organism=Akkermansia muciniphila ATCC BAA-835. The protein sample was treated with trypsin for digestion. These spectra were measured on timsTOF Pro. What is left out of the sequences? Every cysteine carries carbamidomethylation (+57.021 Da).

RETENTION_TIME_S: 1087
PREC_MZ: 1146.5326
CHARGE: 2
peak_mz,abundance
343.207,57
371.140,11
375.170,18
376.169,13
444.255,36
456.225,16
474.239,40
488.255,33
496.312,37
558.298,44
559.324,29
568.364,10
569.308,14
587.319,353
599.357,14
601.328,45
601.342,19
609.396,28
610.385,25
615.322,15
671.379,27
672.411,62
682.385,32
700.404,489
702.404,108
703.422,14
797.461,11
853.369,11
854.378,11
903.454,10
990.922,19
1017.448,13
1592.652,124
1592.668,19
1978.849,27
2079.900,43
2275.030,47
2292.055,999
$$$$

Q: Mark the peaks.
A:
343.207  y(3) +PAR
444.255  y(4) +T
558.298  y(5) +N
671.379  y(6) +L
1592.668  y(14)
853.369  y(15)++ +I
1978.849  y(17) +CI
2079.900  y(18) +T
474.239  b(4)
587.319  b(5) +I
700.404  b(6) +I
797.461  b(7) +P
456.225  b(4)-H2O
569.308  b(5)-H2O
682.385  b(6)-H2O
559.324  a(5)
672.411  a(6)
2292.055  precursor
375.170  int TCI
488.255  int TCII

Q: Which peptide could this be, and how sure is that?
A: IVTCIIPCGTCDACLNTPAR
Estimated confidence: 99%

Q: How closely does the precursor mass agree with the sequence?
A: A theoretical m/z of 1146.5338 puts the error at -1.1 ppm.